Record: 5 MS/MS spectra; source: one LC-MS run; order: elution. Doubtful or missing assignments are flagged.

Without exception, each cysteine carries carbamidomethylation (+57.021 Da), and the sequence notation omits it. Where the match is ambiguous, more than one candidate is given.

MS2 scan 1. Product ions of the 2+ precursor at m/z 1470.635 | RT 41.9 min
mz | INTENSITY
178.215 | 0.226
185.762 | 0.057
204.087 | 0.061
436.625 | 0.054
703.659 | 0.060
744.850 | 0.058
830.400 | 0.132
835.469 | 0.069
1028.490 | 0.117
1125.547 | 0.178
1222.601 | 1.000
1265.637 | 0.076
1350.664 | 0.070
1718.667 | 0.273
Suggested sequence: KWENEEEEEEEEQPPPTPVSGEEGR
Chance of being right: 60%
Fragment ions: 1222.601 -> y12; 1718.667 -> b13; 1125.547 -> y11; 830.400 -> y8; 1028.490 -> y10; 1350.664 -> y13

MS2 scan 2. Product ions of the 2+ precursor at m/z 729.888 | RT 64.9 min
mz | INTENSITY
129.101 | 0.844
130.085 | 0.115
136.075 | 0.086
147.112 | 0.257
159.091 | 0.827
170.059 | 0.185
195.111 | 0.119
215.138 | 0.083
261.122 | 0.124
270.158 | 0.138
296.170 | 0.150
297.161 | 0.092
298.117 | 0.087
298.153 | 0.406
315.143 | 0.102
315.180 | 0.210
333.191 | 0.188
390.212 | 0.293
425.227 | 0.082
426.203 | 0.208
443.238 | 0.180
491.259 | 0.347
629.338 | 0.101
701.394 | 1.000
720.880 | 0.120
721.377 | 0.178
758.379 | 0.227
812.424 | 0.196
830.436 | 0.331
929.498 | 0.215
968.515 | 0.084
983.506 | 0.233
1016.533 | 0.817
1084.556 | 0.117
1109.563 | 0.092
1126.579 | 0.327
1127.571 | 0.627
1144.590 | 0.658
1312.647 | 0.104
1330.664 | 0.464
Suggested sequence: KWQSVEPLTGWK
Chance of being right: 99%
Fragment ions: 701.394 -> y6; 129.101 -> y1-H2O; 159.091 -> imm(W); 1016.533 -> y9; 1144.590 -> y10; 1127.571 -> y10-NH3; 1330.664 -> y11; 298.153 -> b2-NH3; 491.259 -> y4; 830.436 -> y7; 1126.579 -> b10; 390.212 -> y3; 147.112 -> y1; 758.379 -> b6; 929.498 -> y8; 315.180 -> b2; 812.424 -> y7-H2O; 333.191 -> y2; 443.238 -> b3; 721.377 -> parent-NH3++; 720.880 -> parent-H2O++; 130.085 -> y1-NH3; 1312.647 -> b11; 315.143 -> internal WQ; 629.338 -> b5; 1109.563 -> b10-NH3; 968.515 -> b8; 215.138 -> internal LT; 425.227 -> b3-H2O

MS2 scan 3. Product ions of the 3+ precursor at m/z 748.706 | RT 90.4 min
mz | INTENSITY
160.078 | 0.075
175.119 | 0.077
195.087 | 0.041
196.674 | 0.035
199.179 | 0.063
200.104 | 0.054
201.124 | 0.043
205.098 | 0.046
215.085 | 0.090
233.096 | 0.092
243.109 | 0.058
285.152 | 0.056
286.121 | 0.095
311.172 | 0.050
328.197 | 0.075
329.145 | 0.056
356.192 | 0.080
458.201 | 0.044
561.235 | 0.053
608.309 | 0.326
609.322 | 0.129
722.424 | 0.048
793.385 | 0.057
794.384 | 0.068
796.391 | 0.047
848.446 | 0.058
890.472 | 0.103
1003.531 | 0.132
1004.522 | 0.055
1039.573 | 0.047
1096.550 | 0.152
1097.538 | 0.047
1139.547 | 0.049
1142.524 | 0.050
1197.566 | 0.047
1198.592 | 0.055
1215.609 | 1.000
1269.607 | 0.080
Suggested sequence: MTAQELANGIPDSGHLYASIR
Chance of being right: 90%
Fragment ions: 1215.609 -> y11; 608.309 -> y11++; 1003.531 -> y9; 286.121 -> b3-H2O; 233.096 -> b2; 215.085 -> b2-H2O; 356.192 -> internal LANG; 175.119 -> y1; 243.109 -> internal ANG; 329.145 -> internal AQE; 1198.592 -> y11-NH3; 200.104 -> internal AQ; 561.235 -> b5; 722.424 -> y6; 205.098 -> a2; 201.124 -> internal SI; 195.087 -> internal GH

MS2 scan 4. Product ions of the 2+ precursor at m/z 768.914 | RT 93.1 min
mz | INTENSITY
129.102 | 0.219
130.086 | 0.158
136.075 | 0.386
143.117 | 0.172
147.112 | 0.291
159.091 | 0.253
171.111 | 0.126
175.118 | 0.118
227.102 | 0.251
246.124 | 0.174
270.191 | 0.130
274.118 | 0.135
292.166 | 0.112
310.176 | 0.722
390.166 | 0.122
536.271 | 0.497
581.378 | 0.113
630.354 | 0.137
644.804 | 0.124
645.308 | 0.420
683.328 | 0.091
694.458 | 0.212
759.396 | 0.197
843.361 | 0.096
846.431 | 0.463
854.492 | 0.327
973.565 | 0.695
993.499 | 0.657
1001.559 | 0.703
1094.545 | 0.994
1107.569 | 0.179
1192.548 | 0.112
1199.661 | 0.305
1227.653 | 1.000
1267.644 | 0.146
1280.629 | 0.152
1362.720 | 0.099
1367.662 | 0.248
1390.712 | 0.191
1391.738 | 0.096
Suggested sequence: RIPLTICFPEYK
Chance of being right: 99%
Fragment ions: 1227.653 -> b10; 310.176 -> y2; 1001.559 -> b8; 973.565 -> a8; 536.271 -> y4; 136.075 -> imm(Y); 854.492 -> b7; 1199.661 -> a10; 147.112 -> y1; 227.102 -> internal PE; 129.102 -> y1-H2O; 694.458 -> b6; 1390.712 -> b11; 130.086 -> y1-NH3; 1267.644 -> y10; 270.191 -> b2; 390.166 -> internal PEY; 581.378 -> b5; 292.166 -> y2-H2O; 1362.720 -> y11-H2O; 843.361 -> y6; 683.328 -> y5
Probably mixed in: AVSWTFSEENVIR, charge 2, m/z 769.38; its peaks: 171.111 -> b2; 175.118 -> y1; 630.354 -> y5; 759.396 -> y6; 846.431 -> y7; 993.499 -> y8; 1094.545 -> y9; 1280.629 -> y10; 1367.662 -> y11

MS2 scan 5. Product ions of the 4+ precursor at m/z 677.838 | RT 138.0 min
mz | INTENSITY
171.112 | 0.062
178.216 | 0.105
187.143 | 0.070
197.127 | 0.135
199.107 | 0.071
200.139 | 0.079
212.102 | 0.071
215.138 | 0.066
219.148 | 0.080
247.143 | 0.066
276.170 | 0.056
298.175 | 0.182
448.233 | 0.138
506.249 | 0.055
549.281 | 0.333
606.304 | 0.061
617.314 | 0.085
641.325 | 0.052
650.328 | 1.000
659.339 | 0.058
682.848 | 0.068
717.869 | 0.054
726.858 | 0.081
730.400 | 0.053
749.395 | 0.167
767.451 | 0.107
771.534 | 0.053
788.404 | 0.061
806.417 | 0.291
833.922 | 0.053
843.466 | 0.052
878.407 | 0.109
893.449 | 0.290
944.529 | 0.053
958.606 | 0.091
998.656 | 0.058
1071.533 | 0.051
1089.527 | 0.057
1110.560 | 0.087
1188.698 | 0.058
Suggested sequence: LTTPTYGDLNHLVSATMSGVTTCLR
Chance of being right: 90%
Fragment ions: 650.328 -> y5; 549.281 -> y4; 806.417 -> y7; 893.449 -> y8; 298.175 -> b3-H2O; 749.395 -> y6; 448.233 -> y3; 197.127 -> b2-H2O; 199.107 -> internal TP; 187.143 -> a2; 215.138 -> b2; 171.112 -> internal TP-CO; 788.404 -> y7-H2O; 659.339 -> b6-H2O; 1089.527 -> y20-NH3++; 833.922 -> b16-H2O++; 1071.533 -> b21-H2O++

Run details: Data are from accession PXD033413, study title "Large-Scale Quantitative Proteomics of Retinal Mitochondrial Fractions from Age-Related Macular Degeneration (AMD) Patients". Derived from Homo sapiens. Experimental condition: material: retinal pigment epithelium, organelle-enriched fraction; clinical group: no AMD (Minnesota Grading System stage 1). The peptides result from digestion with trypsin. Analysis was carried out on Orbitrap Fusion Lumos.